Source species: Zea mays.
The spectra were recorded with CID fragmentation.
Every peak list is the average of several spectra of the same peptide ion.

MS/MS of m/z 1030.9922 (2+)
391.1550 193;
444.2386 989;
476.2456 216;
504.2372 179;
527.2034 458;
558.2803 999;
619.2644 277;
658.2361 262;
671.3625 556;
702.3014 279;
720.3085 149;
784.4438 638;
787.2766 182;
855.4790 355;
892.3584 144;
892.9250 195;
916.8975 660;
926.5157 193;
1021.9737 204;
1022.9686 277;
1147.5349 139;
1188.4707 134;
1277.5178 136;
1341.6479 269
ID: EFGGLDTGDDQAALLNPEAK
Estimated confidence: 0.99
Other possibilities: none
Molecular formula: C88H137N23O34; Bonds covered: 12 of 19; Residues the ladder does not order: E1-F2, G8-D9, D10-Q11, P17-K20
Annotation:
558.2803  y5
444.2386  y4
784.4438  y7
671.3625  y6
855.4790  y8
702.3014  b7-H2O
619.2644  b6
1341.6479  y13
476.2456  a5
1021.9737  prec-H2O++
892.9250  y18++
926.5157  y9
391.1550  b4
504.2372  b5
720.3085  b7
892.3584  b9
1277.5178  b13
1188.4707  b12-H2O